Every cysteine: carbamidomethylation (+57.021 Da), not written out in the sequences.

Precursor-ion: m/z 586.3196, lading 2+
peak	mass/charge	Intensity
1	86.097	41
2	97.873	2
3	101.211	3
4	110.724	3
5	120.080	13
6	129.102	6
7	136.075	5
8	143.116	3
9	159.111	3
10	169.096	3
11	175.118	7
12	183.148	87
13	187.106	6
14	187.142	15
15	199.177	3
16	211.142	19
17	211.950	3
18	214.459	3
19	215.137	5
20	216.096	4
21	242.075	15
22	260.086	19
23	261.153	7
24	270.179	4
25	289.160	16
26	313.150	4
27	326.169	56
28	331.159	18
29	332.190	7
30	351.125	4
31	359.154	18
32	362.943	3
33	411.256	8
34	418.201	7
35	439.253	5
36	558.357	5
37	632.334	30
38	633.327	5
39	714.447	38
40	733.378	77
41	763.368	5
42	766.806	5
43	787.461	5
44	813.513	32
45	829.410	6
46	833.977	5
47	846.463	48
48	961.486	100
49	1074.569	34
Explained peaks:
imm(L/I)	86.097
y1	175.118
a2	183.148
internal-LT-CO	187.142
b2	211.142
internal-LT	215.137
y2	289.160
b3	326.169
a4	411.256
y3	418.201
b4	439.253
y5	632.334
y6	733.378
y7	846.463
y8	961.486
y9	1074.569
What it could be:
#1 PLDLTTLENR | 99%
Modifications: none
Elemental formula: C50H86N14O18
Backbone bonds with an ion: 8 of 9
From protein: BDBT FKBP like N-terminal domain-containing protein (GSPATT00002579001, A0DQ62)
Organism: Paramecium tetraurelia
Measured neutral mass: 1170.625 Da
Residues the ladder does not order: T6-L7

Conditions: Taxonomy: Paramecium tetraurelia. The sample was digested using trypsin. For these measurements the instrument was timsTOF Pro 2.